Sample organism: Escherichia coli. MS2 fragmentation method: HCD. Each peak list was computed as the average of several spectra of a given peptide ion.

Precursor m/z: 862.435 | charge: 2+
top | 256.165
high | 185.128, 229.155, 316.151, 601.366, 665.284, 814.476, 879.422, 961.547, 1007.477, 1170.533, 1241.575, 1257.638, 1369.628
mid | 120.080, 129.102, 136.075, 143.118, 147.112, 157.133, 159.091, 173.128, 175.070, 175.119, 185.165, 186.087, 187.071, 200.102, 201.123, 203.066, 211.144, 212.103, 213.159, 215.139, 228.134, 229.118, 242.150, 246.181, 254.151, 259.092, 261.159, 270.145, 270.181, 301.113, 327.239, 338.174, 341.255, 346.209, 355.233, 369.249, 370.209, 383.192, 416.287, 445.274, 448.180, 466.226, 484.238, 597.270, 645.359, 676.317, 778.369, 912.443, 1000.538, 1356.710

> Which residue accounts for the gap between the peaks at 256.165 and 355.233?
The peaks are 99.068 apart, matching valine (V) with residue mass 99.068.

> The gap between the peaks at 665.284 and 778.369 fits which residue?
Peak-to-peak difference 113.085; matches leucine or isoleucine (L/I), residue mass 113.084.

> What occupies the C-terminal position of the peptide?
Arginine, symbol R.

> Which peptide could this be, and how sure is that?
  AIAVQAYQTLGCAGMAR, 99%

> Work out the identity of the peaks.
136.075 = imm. Y; 157.133 = a2; 175.119 = y1; 185.128 = b2; 256.165 = b3; 327.239 = a4; 355.233 = b4; 370.209 = internal-AVQA; 665.284 = y7; 676.317 = y13-H2O^2; 778.369 = y8; 879.422 = y9; 1007.477 = y10; 1170.533 = y11; 1241.575 = y12; 1369.628 = y13

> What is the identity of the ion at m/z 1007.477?
m/z 1007.477 is assigned as y10, that is, the last 10 residues (QTLGCAGMAR), charge 1+.